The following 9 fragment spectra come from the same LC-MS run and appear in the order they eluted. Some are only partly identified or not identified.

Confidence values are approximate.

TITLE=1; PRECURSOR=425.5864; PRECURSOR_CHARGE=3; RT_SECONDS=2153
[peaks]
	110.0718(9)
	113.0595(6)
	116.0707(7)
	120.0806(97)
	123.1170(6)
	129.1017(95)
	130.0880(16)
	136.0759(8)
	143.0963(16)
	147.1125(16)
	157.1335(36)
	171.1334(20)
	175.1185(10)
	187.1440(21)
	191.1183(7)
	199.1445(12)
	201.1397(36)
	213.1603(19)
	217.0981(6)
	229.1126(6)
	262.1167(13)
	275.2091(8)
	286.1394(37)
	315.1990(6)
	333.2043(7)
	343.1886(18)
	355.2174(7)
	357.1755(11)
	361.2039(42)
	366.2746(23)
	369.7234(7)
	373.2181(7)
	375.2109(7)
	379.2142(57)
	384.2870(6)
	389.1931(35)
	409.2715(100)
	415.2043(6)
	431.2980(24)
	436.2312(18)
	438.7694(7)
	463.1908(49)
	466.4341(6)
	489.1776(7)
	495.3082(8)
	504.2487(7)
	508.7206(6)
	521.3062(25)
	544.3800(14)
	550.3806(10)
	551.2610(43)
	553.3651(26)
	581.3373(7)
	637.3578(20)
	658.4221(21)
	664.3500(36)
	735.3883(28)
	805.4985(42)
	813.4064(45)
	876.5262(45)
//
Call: IGDLAFNLGVKK
Confidence: 0.99
Order taken from the database: G2-D3, G9-V10
Ion assignments:
- imm(F), 120.08
- y1-18, 129.10
- y1-17, 130.09
- y1, 147.11
- y2, 275.21
- b3, 286.14
- internal GDLA, 357.18
- y4, 431.30
- y8(2+), 438.77
- y9(2+), 495.31
- y5, 544.38
- y11(2+), 581.34
- y6, 658.42
- y7, 805.50
- y8, 876.53

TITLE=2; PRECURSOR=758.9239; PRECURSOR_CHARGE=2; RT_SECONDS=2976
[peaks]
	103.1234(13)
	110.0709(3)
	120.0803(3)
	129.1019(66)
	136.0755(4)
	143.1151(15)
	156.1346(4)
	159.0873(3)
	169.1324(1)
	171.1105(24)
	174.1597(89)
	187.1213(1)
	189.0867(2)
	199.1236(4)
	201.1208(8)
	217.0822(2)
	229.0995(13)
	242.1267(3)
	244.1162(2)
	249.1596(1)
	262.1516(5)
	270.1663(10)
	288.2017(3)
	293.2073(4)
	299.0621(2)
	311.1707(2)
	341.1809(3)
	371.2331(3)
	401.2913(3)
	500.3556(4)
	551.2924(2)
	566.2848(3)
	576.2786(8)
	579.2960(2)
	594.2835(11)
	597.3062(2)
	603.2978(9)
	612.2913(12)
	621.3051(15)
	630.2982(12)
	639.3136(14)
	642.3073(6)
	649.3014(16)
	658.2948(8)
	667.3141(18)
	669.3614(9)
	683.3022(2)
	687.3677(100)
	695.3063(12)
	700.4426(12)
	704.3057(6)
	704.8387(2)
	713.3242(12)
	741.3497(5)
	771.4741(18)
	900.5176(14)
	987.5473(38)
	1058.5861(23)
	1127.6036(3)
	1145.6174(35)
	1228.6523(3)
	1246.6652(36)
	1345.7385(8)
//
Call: AVVTSASEAAEVLLR via the M+1 peak
Confidence: 0.99
Order taken from the database: A1-V2, A10-E11, L14-R15
Ion assignments:
- a2, 143.12
- b2, 171.11
- y2, 288.20
- b4, 371.23
- y3, 401.29
- y4, 500.36
- y6, 700.44
- y7, 771.47
- y8, 900.52
- y9, 987.55
- y10, 1058.59
- y11-18, 1127.60
- y11, 1145.62
- b13, 1228.65
- y12, 1246.67
- y13, 1345.74

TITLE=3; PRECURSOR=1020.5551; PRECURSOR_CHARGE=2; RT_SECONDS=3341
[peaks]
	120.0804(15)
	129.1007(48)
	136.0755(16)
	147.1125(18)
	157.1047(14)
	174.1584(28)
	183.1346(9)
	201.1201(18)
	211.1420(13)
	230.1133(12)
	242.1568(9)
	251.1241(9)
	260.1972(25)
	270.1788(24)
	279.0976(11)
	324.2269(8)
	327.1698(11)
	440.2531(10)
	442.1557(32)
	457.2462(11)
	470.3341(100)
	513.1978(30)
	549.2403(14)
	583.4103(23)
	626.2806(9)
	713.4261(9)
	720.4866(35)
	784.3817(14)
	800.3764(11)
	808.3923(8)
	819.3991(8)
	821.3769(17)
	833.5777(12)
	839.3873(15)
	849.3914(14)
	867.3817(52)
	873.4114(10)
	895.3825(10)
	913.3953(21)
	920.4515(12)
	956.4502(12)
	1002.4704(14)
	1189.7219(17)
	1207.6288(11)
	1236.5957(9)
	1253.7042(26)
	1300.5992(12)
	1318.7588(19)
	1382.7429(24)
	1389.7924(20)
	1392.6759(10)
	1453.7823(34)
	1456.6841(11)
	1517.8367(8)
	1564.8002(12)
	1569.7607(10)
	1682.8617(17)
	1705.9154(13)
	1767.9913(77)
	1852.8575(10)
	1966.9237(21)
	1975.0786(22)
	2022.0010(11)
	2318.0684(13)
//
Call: GVISTQAESM[Oxidation]WIHLPIIK via the M+1 peak
Confidence: 0.95
Order taken from the database: G1-I3, T5-Q6, S9-I12, P15-I16
Ion assignments:
- a2, 129.10
- y1, 147.11
- y2, 260.20
- b3, 270.18
- internal LPI, 324.23
- b5-18, 440.25
- y4, 470.33
- y5, 583.41
- y6, 720.49
- b10-18, 1002.47
- y10, 1253.70
- y11, 1382.74
- y12-64, 1389.79
- y12, 1453.78
- b13, 1456.68
- y13-64, 1517.84
- y13-17, 1564.80
- b14, 1569.76
- y14, 1682.86
- y15-64, 1705.92

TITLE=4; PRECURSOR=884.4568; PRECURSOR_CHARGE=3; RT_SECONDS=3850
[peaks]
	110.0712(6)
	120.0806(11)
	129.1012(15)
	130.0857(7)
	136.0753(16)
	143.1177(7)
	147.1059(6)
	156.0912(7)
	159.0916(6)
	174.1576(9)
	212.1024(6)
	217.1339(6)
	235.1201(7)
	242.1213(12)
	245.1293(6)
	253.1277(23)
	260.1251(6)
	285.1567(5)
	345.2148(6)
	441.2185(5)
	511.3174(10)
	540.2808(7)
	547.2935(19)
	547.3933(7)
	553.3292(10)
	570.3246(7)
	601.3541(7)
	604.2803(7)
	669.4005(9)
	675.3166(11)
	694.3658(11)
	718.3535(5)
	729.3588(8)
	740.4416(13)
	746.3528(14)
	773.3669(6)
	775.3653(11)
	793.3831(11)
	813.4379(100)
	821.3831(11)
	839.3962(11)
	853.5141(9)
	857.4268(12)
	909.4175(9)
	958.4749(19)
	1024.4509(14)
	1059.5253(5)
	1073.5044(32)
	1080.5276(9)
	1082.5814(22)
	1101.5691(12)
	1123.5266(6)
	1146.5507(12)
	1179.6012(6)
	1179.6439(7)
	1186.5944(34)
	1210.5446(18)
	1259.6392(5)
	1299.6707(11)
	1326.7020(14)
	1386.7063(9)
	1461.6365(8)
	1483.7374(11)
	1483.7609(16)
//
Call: KNIDVVAINDPFISVDYAAYM[Oxidation]FK via the M+2 peak
Confidence: 0.90
Order taken from the database: K1-V5, N9-D10, M21-K23
Ion assignments:
- imm(F), 120.08
- y1-18, 129.10
- y1-17, 130.09
- imm(Y), 136.08
- internal PF-28, 217.13
- internal PF, 245.13
- y3, 441.22
- y4-64, 540.28
- b5, 570.32
- y4, 604.28
- b6, 669.40
- y5, 675.32
- b7, 740.44
- y6, 746.35
- y13-18(2+), 775.37
- b15(2+), 813.44
- b8, 853.51
- y7, 909.42
- y8, 1024.45
- b10, 1082.58
- y9, 1123.53
- y10-64, 1146.55
- b11, 1179.64
- y10, 1210.54
- y11-64, 1259.64
- b12, 1326.70

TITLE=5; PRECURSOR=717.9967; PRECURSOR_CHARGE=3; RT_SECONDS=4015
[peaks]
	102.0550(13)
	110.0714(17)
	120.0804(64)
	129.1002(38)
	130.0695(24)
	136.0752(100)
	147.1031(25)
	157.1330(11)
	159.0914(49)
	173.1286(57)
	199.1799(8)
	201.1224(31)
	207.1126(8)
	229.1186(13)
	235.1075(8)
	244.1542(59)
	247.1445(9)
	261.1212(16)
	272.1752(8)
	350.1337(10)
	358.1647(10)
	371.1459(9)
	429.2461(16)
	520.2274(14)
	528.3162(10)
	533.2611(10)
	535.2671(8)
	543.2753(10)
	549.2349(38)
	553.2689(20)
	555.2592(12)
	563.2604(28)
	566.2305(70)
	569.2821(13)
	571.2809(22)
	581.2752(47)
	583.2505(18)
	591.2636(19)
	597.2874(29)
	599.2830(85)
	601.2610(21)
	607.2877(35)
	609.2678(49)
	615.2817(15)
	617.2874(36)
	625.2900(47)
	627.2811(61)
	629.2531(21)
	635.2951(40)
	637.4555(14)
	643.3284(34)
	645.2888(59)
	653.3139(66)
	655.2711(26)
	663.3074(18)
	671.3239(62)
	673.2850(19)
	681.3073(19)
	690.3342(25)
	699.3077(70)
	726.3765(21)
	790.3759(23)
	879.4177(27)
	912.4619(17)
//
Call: SLYSFDLEGYWM[Oxidation]DVGQPK via the M+1 peak
Confidence: 0.65
Also possible: none of these, 0.35
Ion assignments:
- imm(E), 102.06
- imm(F), 120.08
- imm(Y), 136.08
- imm(W), 159.09
- a2, 173.13
- b2, 201.12
- internal SFD, 350.13
- y4, 429.25
- y5, 528.32
- y6, 643.33
- y11(2+), 663.31
- y7-64, 726.38
- y7, 790.38
- y8-64, 912.46

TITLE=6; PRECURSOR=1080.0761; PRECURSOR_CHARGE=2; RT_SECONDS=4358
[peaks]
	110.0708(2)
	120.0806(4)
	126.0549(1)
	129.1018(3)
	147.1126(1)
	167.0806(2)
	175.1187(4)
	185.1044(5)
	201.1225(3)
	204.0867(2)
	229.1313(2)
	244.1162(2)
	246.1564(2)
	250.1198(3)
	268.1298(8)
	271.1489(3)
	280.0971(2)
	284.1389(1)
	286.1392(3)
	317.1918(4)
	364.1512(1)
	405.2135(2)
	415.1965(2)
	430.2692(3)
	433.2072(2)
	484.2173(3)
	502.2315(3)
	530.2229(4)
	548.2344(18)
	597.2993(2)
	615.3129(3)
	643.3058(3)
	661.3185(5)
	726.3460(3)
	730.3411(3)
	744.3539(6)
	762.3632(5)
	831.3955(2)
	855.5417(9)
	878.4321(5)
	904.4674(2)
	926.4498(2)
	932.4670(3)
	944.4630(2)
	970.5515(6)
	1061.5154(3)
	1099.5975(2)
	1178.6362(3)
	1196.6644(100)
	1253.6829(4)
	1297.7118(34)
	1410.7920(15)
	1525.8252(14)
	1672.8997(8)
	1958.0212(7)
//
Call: SLPSTFDLTPEDAQLLLAAR via the M+1 peak
Confidence: 0.99
Order taken from the database: S1-L2, P3-T5, A13-L16
Ion assignments:
- imm(F), 120.08
- y1, 175.12
- b2, 201.12
- y2-17, 229.13
- y2, 246.16
- internal PST-18, 268.13
- internal PST, 286.14
- y3, 317.19
- internal TFD, 364.15
- y4, 430.27
- internal PSTF, 433.21
- internal PSTFD, 548.23
- b6-18, 615.31
- internal PSTFDL, 661.32
- b7-18, 730.34
- y8, 855.54
- b9-18, 944.46
- y9, 970.55
- y10, 1099.60
- y11-18, 1178.64
- y11, 1196.66
- y12, 1297.71
- y13, 1410.79
- y14, 1525.83
- y15, 1672.90
- y18, 1958.02

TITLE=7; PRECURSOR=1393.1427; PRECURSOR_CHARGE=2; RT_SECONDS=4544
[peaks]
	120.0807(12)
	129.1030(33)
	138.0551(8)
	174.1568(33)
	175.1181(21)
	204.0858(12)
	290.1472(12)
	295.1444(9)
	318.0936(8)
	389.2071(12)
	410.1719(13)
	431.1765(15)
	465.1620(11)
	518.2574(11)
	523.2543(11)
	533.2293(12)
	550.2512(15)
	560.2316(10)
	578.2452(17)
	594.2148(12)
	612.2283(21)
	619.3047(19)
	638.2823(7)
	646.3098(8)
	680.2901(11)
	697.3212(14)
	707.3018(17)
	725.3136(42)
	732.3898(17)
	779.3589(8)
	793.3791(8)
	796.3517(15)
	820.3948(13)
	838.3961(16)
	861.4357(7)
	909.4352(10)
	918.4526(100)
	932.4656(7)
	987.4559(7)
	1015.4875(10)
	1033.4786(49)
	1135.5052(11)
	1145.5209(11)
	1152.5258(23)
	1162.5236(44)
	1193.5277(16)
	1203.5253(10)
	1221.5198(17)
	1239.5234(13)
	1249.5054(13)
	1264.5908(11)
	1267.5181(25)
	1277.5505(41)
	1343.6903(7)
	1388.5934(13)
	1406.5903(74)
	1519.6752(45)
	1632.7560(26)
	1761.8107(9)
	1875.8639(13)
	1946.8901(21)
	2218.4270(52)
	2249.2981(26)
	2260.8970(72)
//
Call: LSDDFFIANELIEDEN[Deamidated]GELTEVDR via the M+1 peak
Confidence: 0.90
Order taken from the database: L1-D4, E21-V22
Ion assignments:
- imm(F), 120.08
- y1, 175.12
- y2, 290.15
- internal FF, 295.14
- internal SDD, 318.09
- internal DFF, 410.17
- b4, 431.18
- internal SDDF, 465.16
- y4, 518.26
- internal DFFI, 523.25
- a5, 550.25
- b5-18, 560.23
- b5, 578.25
- y5, 619.30
- a6, 697.32
- b6-18, 707.30
- b6, 725.31
- y6, 732.39
- b7-18, 820.39
- b7, 838.40
- y7, 861.44
- b8, 909.44
- y8, 918.45
- y9, 1033.48
- b10-17, 1135.51
- b10, 1152.53
- y10, 1162.52
- y11, 1277.55
- y12-18, 1388.59
- y12, 1406.59
- y13, 1519.68
- y14, 1632.76
- y15, 1761.81
- y16, 1875.86
- y17, 1946.89

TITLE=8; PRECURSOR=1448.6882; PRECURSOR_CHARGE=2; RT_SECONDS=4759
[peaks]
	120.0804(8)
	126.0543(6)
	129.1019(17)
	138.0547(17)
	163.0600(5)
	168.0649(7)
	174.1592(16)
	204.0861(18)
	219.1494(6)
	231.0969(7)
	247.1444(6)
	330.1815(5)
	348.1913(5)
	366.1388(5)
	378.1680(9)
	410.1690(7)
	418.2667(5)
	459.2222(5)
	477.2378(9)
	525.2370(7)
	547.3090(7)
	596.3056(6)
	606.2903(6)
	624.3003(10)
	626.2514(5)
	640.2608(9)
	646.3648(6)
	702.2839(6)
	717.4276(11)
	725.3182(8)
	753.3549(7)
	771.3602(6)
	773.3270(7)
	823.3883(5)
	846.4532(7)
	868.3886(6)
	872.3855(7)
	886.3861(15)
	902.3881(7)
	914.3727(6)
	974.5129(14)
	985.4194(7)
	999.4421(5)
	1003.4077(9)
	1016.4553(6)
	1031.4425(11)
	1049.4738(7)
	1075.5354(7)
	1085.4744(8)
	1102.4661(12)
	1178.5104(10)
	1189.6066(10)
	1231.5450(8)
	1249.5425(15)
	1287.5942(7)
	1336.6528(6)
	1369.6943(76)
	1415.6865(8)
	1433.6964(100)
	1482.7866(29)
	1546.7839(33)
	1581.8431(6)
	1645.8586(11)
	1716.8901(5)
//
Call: FVTEFFDYEAVLPM[Oxidation]NTGAEAVESALK via the M+2 peak
Confidence: 0.80
Also possible: FVTEFFDYEAVLP[Oxidation]MNTGAEAVESALK via the M+2 peak, 0.10
The peaks do not settle the modification site.
Ion assignments for the first candidate:
- imm(F), 120.08
- y1-18, 129.10
- a2, 219.15
- internal TE, 231.10
- b2, 247.14
- b3-18, 330.18
- b3, 348.19
- internal TEF, 378.17
- internal FFD, 410.17
- y4, 418.27
- b4-18, 459.22
- b4, 477.24
- internal TEFF, 525.24
- y5, 547.31
- a5, 596.31
- b5-18, 606.29
- b5, 624.30
- y6, 646.36
- y7, 717.43
- b6-18, 753.35
- b6, 771.36
- y8, 846.45
- b7-18, 868.39
- b7, 886.39
- y10, 974.51
- b8-18, 1031.44
- b8, 1049.47
- b9, 1178.51
- y12, 1189.61
- b10-18, 1231.55
- b10, 1249.54
- y13, 1336.65
- y14-64, 1369.69
- y14-18, 1415.69
- y14, 1433.70
- y15-64, 1482.79
- y15, 1546.78
- y16-64, 1581.84
- y16, 1645.86
- y17, 1716.89

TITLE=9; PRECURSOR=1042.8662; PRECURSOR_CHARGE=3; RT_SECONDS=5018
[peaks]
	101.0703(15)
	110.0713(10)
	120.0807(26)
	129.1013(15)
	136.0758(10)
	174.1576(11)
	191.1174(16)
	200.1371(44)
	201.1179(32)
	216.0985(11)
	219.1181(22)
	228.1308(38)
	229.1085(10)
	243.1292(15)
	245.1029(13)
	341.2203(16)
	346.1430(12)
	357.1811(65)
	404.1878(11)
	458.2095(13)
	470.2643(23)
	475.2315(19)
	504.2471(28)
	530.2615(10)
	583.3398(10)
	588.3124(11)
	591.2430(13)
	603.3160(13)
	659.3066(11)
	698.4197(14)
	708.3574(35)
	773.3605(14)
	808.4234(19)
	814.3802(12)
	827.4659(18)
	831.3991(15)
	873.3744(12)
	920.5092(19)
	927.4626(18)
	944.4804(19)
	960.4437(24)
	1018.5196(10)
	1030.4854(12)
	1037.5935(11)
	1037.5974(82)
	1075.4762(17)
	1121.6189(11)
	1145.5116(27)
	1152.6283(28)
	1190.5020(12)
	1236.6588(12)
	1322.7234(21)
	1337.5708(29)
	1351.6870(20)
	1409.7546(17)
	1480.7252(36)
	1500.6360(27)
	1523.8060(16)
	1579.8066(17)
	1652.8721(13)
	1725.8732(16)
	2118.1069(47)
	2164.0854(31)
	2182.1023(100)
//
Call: AFANALDQIPM[Oxidation]TLAENSGLDPIETLSHLK via the M+1 peak
Confidence: 0.60
Also possible: AFANALDQIP[Oxidation]MTLAENSGLDPIETLSHLK via the M+1 peak, 0.30
The peaks do not settle the modification site.
Ion assignments for the first candidate:
- imm(Q), 101.07
- imm(H), 110.07
- imm(F), 120.08
- y1-18, 129.10
- a2, 191.12
- internal PM[Oxidation]T, 346.14
- b4, 404.19
- b5-17, 458.21
- b5, 475.23
- internal PM[Oxidation]TLA, 530.26
- b6, 588.31
- internal PM[Oxidation]TLAE, 659.31
- y6, 698.42
- b8-17, 814.38
- y7, 827.47
- b8, 831.40
- b9-17, 927.46
- b9, 944.48
- y9, 1037.60
- y10, 1152.63
- y12, 1322.72
- y13, 1409.75
- y14, 1523.81
- y15, 1652.87
- y20-64, 2118.11
- y20-18, 2164.09
- y20, 2182.10

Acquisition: Peptides were generated by digestion with trypsin.